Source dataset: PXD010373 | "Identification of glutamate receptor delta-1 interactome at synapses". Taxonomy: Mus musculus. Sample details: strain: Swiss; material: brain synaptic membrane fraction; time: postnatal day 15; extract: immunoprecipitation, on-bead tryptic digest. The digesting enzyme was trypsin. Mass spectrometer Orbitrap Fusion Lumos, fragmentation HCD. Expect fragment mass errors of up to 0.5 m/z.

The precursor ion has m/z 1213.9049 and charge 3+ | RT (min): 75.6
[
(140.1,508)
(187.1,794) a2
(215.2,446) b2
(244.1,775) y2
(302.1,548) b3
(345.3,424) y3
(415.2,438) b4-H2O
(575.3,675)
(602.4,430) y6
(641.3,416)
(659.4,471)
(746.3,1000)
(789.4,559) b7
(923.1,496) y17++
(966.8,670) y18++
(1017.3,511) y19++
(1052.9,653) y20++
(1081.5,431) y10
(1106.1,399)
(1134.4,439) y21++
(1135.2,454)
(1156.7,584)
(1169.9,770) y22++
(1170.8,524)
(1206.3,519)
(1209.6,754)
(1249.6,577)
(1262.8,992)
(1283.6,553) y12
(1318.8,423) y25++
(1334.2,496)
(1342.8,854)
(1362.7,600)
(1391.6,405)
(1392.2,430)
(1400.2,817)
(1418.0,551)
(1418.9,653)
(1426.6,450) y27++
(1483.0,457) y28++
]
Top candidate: TLSMENIQSLNAAYATSGPMYLSDHENVGAETPK
Est. probability: 0.90
Modified residues: none | Formula: C155H243N41O56S2 | Share of listed intensity explained: 45% | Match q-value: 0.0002 | Protein: ELKS/Rab6-interacting/CAST family member 1 (Erc1, Q99MI1) | Species: Mus musculus | Order taken from the database: T1-L2, M4-N6, Q8-S9, L10-A12, G18-L22, S23-D24, H25-V28, G29-E31, P33-K34